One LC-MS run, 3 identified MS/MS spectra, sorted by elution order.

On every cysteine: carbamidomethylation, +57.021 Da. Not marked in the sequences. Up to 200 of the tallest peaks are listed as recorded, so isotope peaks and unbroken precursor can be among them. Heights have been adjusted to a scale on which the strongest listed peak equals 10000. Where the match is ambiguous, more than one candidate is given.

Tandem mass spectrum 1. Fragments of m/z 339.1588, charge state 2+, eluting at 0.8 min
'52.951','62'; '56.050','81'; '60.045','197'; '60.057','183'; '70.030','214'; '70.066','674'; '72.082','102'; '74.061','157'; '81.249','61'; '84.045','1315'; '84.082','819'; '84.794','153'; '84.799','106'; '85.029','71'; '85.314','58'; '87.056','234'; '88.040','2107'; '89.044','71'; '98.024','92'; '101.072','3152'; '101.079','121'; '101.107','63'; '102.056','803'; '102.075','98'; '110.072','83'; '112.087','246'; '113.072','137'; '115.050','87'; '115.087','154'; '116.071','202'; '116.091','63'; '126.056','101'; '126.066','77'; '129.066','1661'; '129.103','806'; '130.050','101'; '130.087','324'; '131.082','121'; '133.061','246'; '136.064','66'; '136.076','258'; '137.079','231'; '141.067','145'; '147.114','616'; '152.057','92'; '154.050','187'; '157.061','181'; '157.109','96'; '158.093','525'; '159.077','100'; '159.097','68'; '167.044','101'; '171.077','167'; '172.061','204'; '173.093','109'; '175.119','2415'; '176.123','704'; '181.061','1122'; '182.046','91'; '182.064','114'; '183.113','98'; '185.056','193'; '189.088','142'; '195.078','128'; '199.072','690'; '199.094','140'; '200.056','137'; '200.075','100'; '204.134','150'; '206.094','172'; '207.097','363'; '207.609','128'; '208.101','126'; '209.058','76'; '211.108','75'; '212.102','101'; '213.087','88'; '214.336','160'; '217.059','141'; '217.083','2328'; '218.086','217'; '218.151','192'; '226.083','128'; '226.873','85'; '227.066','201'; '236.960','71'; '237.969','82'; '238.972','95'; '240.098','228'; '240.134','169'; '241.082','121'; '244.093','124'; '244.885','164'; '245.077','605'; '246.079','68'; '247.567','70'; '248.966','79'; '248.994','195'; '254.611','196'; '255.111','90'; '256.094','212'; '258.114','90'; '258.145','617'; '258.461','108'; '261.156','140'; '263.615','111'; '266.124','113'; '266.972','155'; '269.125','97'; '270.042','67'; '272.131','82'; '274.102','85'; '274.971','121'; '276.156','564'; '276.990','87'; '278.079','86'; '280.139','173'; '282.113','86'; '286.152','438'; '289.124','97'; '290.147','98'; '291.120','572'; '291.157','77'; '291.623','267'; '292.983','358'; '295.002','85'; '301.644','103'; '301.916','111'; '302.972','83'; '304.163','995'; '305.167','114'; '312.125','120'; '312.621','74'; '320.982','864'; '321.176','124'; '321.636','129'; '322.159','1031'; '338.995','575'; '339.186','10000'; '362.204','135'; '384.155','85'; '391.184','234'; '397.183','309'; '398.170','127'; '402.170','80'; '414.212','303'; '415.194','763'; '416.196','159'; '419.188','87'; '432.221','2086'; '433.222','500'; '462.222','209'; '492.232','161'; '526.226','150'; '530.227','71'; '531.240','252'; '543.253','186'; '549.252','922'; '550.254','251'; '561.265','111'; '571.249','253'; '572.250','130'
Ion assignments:
- Imm-T, 74.061
- Imm-E-H2O, 84.045
- Imm-K-NH3, 84.082
- Imm-D, 88.040
- Imm-D isotope, 89.044
- a2, 101.072
- Imm-K, 101.107
- Imm-E, 102.056
- b2, 129.066
- y1-H2O, 129.103
- y1-NH3, 130.087
- y1, 147.114
- a3, 158.093
- a3 isotope, 159.097
- int. GTD-H2O, 256.094
- y2-H2O, 258.145
- y5-H2O++, 266.124
- b4-H2O, 269.125
- int. GTD, 274.102
- y2, 276.156
- y6-H2O++, 301.644
- b5-H2O, 384.155
- y3, 391.184
- y4, 492.232
- y5-H2O, 531.240
- y5, 549.252
- y5 isotope, 550.254
Interpretation: GAGTDEK
Confidence: 0.95
Close rivals: -
Mods: none
Chemical formula: C26H44N8O13
Precursor error: +0.4 ppm
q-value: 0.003
Observed mass: 676.303 Da

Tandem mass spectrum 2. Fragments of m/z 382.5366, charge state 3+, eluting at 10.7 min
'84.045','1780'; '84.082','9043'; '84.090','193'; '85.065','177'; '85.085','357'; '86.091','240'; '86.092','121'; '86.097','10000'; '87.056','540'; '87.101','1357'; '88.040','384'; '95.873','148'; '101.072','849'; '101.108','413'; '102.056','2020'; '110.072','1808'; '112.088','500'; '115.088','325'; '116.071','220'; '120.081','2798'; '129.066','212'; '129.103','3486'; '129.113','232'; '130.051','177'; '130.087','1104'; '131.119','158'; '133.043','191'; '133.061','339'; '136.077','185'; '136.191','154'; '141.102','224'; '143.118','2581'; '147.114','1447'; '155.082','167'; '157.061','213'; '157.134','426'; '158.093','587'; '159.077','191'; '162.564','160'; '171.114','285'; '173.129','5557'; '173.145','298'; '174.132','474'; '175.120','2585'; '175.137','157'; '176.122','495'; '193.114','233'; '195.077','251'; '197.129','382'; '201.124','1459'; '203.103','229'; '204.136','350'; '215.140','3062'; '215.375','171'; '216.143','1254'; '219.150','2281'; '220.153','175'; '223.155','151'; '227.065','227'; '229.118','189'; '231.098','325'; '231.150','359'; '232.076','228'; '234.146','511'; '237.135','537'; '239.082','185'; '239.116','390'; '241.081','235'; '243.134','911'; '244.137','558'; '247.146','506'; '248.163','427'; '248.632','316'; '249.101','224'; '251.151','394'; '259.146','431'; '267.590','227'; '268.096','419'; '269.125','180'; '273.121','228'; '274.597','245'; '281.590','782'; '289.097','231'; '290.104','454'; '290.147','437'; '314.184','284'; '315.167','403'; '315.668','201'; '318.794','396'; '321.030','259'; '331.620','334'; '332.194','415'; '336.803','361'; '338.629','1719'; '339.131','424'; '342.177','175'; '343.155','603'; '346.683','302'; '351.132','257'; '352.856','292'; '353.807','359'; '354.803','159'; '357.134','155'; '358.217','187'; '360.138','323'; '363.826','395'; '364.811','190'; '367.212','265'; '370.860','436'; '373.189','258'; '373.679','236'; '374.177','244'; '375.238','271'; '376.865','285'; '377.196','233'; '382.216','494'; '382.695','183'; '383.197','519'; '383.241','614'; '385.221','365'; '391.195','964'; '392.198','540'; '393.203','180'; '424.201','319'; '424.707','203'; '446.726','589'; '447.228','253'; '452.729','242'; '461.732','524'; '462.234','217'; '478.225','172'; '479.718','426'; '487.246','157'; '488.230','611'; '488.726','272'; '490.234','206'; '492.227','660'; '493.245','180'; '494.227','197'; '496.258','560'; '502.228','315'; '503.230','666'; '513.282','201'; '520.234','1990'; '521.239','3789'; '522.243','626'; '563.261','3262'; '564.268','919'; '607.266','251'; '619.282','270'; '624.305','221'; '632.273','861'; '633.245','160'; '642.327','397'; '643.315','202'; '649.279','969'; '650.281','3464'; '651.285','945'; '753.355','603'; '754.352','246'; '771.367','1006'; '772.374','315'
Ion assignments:
- Imm-E-H2O, 84.045
- Imm-K-NH3, 84.082
- Imm-K-NH3 isotope, 85.085
- Imm-Q, 101.072
- a1, 101.108
- Imm-E, 102.056
- Imm-H, 110.072
- y2-NH3++, 116.071
- Imm-F, 120.081
- y1-H2O, 129.103
- y1-NH3, 130.087
- y1, 147.114
- y3++, 193.114
- y2, 248.163
- y4-NH3++, 248.632
- b2-NH3, 259.146
- b3-NH3, 358.217
- y3-H2O, 367.212
- b3, 375.238
- precursor-NH3+++, 376.865
- precursor-NH3+++ isotope, 377.196
- y3, 385.221
- y4-NH3, 496.258
- y4, 513.282
- y5, 642.327
- y6-H2O, 753.355
- y6-H2O isotope, 754.352
- y6, 771.367
- y6 isotope, 772.374
Interpretation: KFVEEQHTK
Confidence: 0.90
Close rivals: -
Mods: none
Chemical formula: C51H80N14O16
Precursor error: +0.3 ppm
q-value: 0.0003
Observed mass: 1144.588 Da

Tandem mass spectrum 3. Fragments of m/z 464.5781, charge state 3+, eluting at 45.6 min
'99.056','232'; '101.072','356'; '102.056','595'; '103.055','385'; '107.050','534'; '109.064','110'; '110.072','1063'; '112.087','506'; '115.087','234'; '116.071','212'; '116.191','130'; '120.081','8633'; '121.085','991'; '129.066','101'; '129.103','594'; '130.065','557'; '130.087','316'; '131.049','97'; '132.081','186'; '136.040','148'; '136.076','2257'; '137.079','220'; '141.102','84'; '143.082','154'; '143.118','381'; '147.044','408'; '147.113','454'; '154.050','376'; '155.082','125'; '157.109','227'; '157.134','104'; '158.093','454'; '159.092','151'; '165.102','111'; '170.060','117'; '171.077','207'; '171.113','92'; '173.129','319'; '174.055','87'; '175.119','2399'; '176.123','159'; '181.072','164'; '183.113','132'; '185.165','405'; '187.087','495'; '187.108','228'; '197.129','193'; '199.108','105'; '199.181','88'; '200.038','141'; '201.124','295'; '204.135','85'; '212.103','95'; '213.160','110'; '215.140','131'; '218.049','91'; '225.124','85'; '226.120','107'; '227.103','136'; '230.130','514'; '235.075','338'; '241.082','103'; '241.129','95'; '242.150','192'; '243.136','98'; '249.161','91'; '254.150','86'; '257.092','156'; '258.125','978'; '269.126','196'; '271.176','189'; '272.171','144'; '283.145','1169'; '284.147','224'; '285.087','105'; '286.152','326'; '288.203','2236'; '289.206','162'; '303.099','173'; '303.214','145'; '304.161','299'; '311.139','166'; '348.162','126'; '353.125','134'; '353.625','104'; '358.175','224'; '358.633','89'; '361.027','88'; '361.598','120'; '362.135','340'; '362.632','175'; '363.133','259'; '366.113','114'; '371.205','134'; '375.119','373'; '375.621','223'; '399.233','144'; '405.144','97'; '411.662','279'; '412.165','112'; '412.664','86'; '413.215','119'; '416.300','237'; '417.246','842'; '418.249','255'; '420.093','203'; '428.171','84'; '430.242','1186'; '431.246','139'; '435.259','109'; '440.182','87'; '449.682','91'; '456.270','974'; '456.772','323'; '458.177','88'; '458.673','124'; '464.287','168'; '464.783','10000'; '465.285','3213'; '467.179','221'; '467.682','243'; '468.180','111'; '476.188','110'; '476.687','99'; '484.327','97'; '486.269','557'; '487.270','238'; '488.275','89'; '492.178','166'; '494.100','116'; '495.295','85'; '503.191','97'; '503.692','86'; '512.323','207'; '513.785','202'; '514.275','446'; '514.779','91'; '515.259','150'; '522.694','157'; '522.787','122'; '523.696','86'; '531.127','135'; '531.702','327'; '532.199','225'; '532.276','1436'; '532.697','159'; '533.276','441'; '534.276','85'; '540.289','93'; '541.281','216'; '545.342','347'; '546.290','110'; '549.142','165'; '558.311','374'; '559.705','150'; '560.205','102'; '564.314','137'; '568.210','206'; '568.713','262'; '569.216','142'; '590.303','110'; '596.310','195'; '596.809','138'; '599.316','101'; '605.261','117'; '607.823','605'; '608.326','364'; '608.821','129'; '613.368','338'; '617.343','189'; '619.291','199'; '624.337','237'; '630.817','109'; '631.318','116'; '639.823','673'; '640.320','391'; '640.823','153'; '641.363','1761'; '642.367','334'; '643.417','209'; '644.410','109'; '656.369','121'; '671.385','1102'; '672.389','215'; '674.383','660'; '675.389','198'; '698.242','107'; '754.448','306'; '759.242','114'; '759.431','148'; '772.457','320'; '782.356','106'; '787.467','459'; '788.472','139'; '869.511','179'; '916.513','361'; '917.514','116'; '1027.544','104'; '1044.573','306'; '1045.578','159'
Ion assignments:
- Imm-Q, 101.072
- Imm-E, 102.056
- Imm-R-NH3, 112.087
- y1-H2O, 129.103
- y1-NH3, 130.087
- y1, 147.113
- a2, 173.129
- b2-H2O, 183.113
- b2, 201.124
- y2, 303.214
- b3, 348.162
- y3, 416.300
- y8-H2O++, 513.785
- y8-NH3++, 514.275
- y8-NH3++ isotope, 514.779
- y8++, 522.787
- y4, 545.342
- y9++, 596.310
- y9++ isotope, 596.809
- b5, 605.261
- y10-CH4SO++, 607.823
- y10-CH4SO++ isotope, 608.326
- y10-H2O++, 630.817
- y10-NH3++, 631.318
- y10++, 639.823
- y10++ isotope, 640.320
- y10++ 2nd isotope, 640.823
- y5-H2O, 656.369
- y5, 674.383
- y5 isotope, 675.389
- y6, 787.467
- y6 isotope, 788.472
- y7, 916.513
- y7 isotope, 917.514
- y8-NH3, 1027.544
- y8, 1044.573
- y8 isotope, 1045.578
Interpretation: ISM[Oxidation]QELEELRK
Confidence: 0.90
Close rivals: -
Mods: oxidation on M3
Chemical formula: C58H102N16O21S
Precursor error: -0.1 ppm
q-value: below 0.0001
Observed mass: 1390.712 Da
Probable second peptide in the scan: RELLELR, charge 2, m/z 464.78; its peaks: y1 175.119, b2 286.152, y2 288.203, b3 399.233, y3 417.246, b4 512.323, b5 641.363, y5 643.417, b6 754.448, y6 772.457

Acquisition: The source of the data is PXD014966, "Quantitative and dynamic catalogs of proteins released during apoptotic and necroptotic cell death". Taxonomy: Homo sapiens. The study maps proteins released by human myeloid cells undergoing TNF-induced apoptosis or necroptosis using label-free proteomics in time-course experiments. These runs are total proteomes of cells treated with vehicle, a caspase inhibitor, or TNF plus a SMAC mimetic for 1 to 7 hours. Protease for the digest: trypsin. Fragmentation: HCD.